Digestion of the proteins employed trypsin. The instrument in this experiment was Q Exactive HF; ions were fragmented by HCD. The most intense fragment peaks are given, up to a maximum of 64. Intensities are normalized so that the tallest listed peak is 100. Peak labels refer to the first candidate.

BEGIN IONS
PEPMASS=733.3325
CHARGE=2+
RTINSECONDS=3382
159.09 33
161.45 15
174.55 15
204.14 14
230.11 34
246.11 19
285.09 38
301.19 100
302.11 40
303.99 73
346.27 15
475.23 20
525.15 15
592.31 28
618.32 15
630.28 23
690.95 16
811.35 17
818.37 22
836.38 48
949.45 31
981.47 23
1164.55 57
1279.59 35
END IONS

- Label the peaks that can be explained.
  159.09 imm. W, 204.14 y2, 301.19 y3, 302.11 b2, 475.23 y9^2, 592.31 y6, 630.28 b5, 818.37 y8-H2O, 836.38 y8, 949.45 y9, 1164.55 y11, 1279.59 y12

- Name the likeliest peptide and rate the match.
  {"WDSQIEDGSFPGK": "99%"}

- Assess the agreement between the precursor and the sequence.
  The deviation from the calculated m/z of 733.3333 is -1.1 ppm.

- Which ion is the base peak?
  The peak at m/z 301.19 is y3: the last 3 residues (PGK), charge 1+.